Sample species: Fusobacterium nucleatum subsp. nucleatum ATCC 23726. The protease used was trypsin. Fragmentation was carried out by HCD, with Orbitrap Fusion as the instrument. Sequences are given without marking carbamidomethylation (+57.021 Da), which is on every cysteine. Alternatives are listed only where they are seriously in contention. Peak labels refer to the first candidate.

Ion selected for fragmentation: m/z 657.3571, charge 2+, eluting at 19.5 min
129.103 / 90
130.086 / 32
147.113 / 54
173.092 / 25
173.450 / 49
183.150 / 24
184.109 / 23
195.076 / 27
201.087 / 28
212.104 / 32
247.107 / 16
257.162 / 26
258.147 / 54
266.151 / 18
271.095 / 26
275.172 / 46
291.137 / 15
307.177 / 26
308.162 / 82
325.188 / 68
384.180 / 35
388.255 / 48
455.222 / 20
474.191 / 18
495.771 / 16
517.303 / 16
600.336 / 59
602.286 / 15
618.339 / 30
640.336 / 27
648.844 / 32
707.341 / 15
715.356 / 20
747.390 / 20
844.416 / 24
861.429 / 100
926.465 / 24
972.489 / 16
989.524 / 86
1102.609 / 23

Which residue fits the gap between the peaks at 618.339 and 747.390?
Delta = 129.051; match: glutamate (E) (residue mass 129.043).

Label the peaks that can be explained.
147.113 is y1; 275.172 is y2; 388.255 is y3; 517.303 is y4; 618.339 is y5; 747.390 is y6; 861.429 is y7; 989.524 is y8; 1102.609 is y9; 600.336 is y10^2; 212.104 is b2; 325.188 is b3; 926.465 is b8; 129.103 is y1-H2O; 130.086 is y1-NH3; 257.162 is y2-H2O; 258.147 is y2-NH3; 844.416 is y7-NH3; 972.489 is y8-NH3; 195.076 is b2-NH3; 307.177 is b3-H2O; 308.162 is b3-NH3; 455.222 is b8-NH3^2; 184.109 is a2; 648.844 is parent-NH3^2

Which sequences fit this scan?
* NPLKNETELQK: 99%

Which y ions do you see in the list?
y1, y2, y3, y4, y5, y6, y7, y8, y9 and y10.

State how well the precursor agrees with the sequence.
Error in ppm: +0.7 (calculated m/z 657.3566).

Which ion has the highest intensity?
Ion y7 is the peak at m/z 861.429: the last 7 residues (NETELQK), charge 1+.

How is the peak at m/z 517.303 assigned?
mz=517.303; ion=y4; description=the last 4 residues (ELQK), charge 1+